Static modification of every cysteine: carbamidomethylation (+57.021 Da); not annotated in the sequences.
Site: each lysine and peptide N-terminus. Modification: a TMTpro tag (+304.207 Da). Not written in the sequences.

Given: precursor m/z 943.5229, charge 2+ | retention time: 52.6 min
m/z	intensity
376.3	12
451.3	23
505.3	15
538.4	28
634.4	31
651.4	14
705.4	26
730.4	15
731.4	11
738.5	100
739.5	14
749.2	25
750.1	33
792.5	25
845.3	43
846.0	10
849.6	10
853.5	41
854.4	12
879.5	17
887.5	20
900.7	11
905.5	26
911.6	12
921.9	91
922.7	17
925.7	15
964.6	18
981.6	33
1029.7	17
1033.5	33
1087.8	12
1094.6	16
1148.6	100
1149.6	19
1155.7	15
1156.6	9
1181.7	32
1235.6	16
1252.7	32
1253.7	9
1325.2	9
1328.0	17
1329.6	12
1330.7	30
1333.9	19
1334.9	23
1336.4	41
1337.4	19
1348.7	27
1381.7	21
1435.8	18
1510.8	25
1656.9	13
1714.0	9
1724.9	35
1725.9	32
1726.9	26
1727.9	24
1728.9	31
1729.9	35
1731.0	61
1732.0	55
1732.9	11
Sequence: AEEASLQDSLSK
Reliability: 99%
PTMs: only the fixed ones
Calculated mass: 1885.0290 Da
Error: +1.2 ppm
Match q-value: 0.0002
Matched peaks: 451.3 is y1, 538.4 is y2, 651.4 is y3, 738.5 is y4, 853.5 is y5, 981.6 is y6, 1094.6 is y7, 1181.7 is y8, 1252.7 is y9, 1381.7 is y10, 1510.8 is y11, 376.3 is b1, 505.3 is b2, 634.4 is b3, 705.4 is b4, 792.5 is b5, 905.5 is b6, 1033.5 is b7, 1148.6 is b8, 1235.6 is b9, 1348.7 is b10, 1435.8 is b11, 964.6 is y6-NH3, 887.5 is b6-H2O, 1330.7 is b10-H2O, 739.5 is y4 13C, 854.4 is y5 13C, 1149.6 is b8 13C, 1253.7 is y9 13C

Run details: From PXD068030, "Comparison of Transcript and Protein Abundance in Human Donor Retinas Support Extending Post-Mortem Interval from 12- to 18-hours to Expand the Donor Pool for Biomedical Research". The biological source of the sample is Homo sapiens. Experimental condition: material: retina (macular punch inferior to fovea); mixed in multiplex: post-mortem interval 12 h and 18 h, 7 donors; fraction: high pH fraction 21% acetonitrile. The peptides come from proteins digested with trypsin. Instrument and fragmentation method: Orbitrap Eclipse, CID. Low-resolution MS/MS; allow 0.5 m/z on fragment masses.